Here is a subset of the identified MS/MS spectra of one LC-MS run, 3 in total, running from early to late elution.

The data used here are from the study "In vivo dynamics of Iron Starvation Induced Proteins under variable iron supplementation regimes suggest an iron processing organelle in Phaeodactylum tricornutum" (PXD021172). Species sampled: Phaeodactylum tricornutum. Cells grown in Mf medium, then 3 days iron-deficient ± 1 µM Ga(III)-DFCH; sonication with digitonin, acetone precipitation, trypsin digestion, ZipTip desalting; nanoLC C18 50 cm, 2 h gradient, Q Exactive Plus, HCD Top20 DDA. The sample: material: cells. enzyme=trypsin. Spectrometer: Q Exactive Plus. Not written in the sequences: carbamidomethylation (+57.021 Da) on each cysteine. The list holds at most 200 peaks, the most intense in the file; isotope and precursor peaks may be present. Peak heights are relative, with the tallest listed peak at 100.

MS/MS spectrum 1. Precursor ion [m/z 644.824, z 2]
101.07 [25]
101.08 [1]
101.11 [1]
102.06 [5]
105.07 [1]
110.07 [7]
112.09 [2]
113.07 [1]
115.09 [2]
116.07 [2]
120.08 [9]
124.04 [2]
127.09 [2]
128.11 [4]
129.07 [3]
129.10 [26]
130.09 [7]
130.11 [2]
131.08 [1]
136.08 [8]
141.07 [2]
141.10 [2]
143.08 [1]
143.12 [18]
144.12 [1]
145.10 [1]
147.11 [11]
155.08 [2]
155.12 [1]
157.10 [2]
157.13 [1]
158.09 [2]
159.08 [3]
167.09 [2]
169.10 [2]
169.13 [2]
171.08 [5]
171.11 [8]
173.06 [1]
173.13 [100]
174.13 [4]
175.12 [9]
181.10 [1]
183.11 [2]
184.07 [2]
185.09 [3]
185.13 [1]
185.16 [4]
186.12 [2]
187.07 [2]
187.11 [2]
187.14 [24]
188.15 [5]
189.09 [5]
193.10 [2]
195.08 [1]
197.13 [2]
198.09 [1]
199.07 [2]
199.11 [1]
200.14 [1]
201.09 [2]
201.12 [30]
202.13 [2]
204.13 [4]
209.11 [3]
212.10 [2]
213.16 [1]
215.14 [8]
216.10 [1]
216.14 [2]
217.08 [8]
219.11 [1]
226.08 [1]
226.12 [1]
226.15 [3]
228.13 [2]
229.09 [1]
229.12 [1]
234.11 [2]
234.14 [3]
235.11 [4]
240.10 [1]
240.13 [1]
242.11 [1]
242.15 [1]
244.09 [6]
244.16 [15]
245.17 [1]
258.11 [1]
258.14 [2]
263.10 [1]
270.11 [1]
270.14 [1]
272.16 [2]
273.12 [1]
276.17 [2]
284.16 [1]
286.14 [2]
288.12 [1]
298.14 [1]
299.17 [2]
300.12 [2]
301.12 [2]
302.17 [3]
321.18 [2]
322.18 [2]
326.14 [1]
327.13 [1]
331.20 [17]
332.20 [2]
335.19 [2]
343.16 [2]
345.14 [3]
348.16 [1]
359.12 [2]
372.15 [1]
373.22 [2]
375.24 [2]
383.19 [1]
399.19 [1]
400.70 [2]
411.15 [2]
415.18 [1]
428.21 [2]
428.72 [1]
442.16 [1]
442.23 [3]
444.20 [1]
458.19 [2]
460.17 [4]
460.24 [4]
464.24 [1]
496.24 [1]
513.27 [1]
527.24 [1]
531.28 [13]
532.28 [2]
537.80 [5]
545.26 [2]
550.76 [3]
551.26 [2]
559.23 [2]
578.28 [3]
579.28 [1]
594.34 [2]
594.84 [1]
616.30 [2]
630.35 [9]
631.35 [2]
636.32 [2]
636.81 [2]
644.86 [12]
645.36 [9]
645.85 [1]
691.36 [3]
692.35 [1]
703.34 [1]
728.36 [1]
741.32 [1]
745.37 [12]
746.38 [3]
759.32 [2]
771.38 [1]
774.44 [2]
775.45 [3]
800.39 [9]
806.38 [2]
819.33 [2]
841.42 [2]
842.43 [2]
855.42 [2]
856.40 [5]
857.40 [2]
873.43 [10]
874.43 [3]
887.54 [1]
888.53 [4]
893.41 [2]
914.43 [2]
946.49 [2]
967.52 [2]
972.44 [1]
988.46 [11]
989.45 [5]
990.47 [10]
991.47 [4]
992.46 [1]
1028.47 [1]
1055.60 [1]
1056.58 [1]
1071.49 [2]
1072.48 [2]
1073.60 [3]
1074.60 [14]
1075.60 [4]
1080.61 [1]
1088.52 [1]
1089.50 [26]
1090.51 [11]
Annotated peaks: 147.11: y1, 234.14: y2, 335.19: y3, 464.24: y4, 578.28: y5, 691.36: y6, 806.38: y7, 893.41: y8, 990.47: y9, 616.30: y11++, 171.11: b2, 299.17: b3, 129.10: y1-H2O, 130.09: y1-NH3, 550.76: y10-H2O++, 143.12: a2, 101.07: Q immonium, 101.11: K immonium, 102.06: E immonium, 130.11: y1-H2O isotope, 144.12: a2 isotope, 551.26: y10-H2O++ isotope, 579.28: y5 isotope, 991.47: y9 isotope
Leading candidate: GIQPSDINETSK, probability 90%
Calculated mass: 1287.6307 Da
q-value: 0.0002
From protein: Haloacid dehalogenase-like hydrolase (PHATRDRAFT_47922, B7G5D1)
Order not fixed by the main ion series: none
Likely also present: TLGEISRPISSK, 2+, precursor 644.37. Ions: 215.14: b2, 272.16: b3, 321.18: y3, 774.44: y7, 1073.60: y10

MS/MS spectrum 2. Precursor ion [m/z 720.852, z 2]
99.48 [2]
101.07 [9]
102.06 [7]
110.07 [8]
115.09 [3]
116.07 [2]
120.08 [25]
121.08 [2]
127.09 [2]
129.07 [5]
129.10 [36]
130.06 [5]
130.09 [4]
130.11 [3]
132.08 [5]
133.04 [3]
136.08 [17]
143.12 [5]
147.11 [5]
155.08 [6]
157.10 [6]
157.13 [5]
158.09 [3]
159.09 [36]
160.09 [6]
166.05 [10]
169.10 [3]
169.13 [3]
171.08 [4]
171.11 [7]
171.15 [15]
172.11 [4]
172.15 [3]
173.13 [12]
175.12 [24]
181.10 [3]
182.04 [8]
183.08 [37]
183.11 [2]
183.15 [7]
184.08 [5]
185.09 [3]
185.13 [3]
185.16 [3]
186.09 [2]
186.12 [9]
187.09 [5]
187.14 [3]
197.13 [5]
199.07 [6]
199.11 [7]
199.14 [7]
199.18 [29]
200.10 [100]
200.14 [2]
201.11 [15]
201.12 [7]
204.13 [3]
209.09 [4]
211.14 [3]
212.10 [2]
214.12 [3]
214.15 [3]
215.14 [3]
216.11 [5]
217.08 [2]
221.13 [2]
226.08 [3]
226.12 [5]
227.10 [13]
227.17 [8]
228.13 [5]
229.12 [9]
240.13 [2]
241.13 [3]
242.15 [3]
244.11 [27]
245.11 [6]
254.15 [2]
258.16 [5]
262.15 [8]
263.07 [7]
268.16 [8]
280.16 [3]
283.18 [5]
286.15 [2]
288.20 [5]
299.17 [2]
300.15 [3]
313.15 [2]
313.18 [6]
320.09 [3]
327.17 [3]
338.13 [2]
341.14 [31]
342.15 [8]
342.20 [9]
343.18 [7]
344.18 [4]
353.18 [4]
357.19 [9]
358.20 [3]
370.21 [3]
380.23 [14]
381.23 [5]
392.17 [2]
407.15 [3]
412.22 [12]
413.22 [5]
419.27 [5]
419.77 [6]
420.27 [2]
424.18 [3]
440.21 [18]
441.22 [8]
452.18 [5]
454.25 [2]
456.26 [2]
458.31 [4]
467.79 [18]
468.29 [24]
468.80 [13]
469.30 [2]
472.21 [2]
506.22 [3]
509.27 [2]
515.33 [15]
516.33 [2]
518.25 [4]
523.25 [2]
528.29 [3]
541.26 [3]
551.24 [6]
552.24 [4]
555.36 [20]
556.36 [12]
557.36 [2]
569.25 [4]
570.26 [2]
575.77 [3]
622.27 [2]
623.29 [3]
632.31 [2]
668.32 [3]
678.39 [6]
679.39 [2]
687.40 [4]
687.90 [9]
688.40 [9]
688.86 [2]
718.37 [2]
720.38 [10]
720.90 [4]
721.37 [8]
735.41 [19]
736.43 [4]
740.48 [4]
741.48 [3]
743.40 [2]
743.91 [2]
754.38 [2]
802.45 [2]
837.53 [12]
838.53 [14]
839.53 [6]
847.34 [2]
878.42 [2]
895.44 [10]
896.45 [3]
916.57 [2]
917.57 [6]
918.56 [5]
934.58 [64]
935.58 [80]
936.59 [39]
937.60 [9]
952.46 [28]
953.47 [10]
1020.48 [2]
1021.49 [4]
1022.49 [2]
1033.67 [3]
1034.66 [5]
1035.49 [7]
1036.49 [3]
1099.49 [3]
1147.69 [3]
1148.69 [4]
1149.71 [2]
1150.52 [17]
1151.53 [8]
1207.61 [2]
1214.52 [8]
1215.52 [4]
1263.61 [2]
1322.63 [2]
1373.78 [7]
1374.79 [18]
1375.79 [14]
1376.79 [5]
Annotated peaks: 175.12: y1, 288.20: y2, 458.31: y4, 515.33: y5, 678.39: y6, 735.41: y7, 895.44: y8, 952.46: y9, 1099.49: y10, 1214.52: y11, 227.17: b2, 342.20: b3, 158.09: y1-NH3, 878.42: y8-NH3, 1150.52: y11-CH4SO, 1263.61: y12-CH4SO, 199.18: a2, 133.04: C(cam) immonium, 136.08: Y immonium, 516.33: y5 isotope, 679.39: y6 isotope, 896.45: y8 isotope, 953.47: y9 isotope, 1151.53: y11-CH4SO isotope
Leading candidate: ILDM[Oxidation]GCGYGGLLR, probability 99%
Calculated mass: 1439.6901 Da
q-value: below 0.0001
From protein: Methyltransferase domain-containing protein (PTTT1_LOCUS10977, A0A8J9S2A7)
Order not fixed by the main ion series: G10-L11

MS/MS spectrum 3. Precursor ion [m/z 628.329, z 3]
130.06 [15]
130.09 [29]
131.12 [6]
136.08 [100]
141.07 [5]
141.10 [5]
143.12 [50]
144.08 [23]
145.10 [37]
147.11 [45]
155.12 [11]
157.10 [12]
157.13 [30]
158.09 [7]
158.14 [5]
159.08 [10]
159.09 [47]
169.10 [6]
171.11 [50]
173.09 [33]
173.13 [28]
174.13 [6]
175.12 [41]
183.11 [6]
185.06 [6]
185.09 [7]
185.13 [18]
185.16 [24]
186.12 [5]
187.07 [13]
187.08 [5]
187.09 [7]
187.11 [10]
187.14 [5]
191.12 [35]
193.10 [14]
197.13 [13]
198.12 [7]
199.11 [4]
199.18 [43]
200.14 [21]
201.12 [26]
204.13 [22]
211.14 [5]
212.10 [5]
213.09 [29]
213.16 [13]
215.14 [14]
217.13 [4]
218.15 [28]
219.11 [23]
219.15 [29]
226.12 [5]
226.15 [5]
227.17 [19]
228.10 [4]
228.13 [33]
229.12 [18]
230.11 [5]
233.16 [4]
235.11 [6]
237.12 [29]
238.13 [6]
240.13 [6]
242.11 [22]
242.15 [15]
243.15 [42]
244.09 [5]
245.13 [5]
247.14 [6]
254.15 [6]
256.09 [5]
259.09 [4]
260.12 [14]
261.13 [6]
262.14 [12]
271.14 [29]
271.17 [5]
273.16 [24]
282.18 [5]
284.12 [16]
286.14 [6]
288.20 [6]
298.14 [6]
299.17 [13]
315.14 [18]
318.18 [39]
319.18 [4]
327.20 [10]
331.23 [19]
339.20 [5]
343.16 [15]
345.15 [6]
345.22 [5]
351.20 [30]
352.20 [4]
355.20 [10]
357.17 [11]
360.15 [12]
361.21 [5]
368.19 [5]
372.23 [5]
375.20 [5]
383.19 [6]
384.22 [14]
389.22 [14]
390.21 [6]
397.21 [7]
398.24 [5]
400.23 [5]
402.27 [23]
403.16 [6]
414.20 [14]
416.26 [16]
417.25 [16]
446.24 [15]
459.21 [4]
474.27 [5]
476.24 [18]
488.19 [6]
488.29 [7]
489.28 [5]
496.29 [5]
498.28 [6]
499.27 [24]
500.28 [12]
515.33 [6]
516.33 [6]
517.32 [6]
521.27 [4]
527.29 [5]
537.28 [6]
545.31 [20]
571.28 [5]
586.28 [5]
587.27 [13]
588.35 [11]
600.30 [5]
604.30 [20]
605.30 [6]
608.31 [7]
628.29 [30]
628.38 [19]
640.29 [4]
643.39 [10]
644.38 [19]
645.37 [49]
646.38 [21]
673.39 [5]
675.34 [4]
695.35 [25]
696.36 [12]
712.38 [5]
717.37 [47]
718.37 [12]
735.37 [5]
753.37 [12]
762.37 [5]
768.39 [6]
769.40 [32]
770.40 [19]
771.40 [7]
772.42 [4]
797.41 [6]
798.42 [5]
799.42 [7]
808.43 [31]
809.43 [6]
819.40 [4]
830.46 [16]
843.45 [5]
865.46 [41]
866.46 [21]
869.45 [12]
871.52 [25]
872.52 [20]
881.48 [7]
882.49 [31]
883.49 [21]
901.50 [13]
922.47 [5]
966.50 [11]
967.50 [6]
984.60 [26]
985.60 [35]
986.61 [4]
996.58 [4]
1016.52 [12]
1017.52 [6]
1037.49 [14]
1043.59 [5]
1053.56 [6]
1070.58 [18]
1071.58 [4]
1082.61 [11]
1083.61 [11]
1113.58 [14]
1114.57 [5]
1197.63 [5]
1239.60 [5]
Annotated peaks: 147.11: y1, 218.15: y2, 331.23: y3, 402.27: y4, 588.35: y5, 645.37: y6, 808.43: y7, 865.46: y8, 966.50: y9, 1239.60: y12, 171.11: b2, 318.18: b3, 417.25: b4, 488.29: b5, 545.31: b6, 644.38: b7, 130.09: y1-NH3, 200.14: y2-H2O, 201.12: y2-NH3, 527.29: b6-H2O, 143.12: a2, 517.32: a6, 228.13: internal VAG, 286.14: internal VAD, 299.17: internal AGVA, 327.20: internal VAGV, 343.16: internal GVAD, 375.20: internal FVAG, 389.22: internal AFVA, 136.08: Y immonium, 159.09: W immonium, 319.18: b3 isotope, 646.38: y6 isotope, 866.46: y8 isotope, 967.50: y9 isotope
Leading candidate: VAFVAGVADSTGYGWAIAK, probability 99%
Calculated mass: 1881.9625 Da
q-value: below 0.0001
From protein: Enoyl-[acyl-carrier-protein] reductase (NADH) (PTTT1_LOCUS28402, A0A8J9S8F9)
Order not fixed by the main ion series: V1-A2, A8-S10